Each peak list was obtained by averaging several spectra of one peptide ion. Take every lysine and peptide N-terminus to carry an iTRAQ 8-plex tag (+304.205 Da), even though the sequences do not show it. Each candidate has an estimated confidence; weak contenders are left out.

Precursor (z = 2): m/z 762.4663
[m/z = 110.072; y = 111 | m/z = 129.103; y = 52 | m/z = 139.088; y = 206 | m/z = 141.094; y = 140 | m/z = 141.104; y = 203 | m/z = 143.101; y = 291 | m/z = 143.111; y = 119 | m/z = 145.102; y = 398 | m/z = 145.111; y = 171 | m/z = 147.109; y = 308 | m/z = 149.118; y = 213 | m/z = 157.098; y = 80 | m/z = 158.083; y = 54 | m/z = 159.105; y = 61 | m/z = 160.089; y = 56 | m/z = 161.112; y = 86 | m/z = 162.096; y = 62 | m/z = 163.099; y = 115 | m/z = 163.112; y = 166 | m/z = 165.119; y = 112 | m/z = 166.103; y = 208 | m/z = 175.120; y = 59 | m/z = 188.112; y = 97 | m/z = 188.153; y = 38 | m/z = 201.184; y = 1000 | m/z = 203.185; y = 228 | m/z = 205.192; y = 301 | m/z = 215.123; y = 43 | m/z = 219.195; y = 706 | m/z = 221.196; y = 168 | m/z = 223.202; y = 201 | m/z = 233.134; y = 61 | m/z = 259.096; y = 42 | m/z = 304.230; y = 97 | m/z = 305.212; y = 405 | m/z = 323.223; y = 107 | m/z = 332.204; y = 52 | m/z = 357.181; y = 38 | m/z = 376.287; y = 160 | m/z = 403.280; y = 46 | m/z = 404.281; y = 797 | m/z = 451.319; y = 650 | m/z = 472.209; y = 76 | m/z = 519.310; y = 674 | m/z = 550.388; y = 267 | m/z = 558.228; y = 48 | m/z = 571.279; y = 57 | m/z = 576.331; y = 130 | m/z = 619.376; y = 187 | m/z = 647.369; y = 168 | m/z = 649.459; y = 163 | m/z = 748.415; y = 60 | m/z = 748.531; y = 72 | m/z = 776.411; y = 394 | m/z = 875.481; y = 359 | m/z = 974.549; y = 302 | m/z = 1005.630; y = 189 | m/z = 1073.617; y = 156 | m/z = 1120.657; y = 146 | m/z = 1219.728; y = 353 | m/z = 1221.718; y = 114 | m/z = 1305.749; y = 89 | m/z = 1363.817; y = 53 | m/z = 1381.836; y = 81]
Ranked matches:
- VDGAEVVVK (0.99)
PTMs: only the fixed ones
Molecular formula: C54[13C]14H118N16[15N]2O20
Theoretical neutral mass: 1522.9180 Da
Intensity explained: 42%
Peak assignments:
m/z 451.319: y1+
m/z 550.388: y2+
m/z 649.459: y3+
m/z 748.531: y4+
m/z 1005.630: y7+
m/z 1120.657: y8+
m/z 404.281: b1+
m/z 519.310: b2+
m/z 576.331: b3+
m/z 647.369: b4+
m/z 776.411: b5+
m/z 875.481: b6+
m/z 974.549: b7+
m/z 1073.617: b8+
m/z 376.287: a1+
m/z 619.376: a4+
m/z 748.415: a5+
m/z 357.181: internal GAEV
m/z 305.212: intact tag

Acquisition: Origin (species): Escherichia coli. Fragment ions were generated by HCD.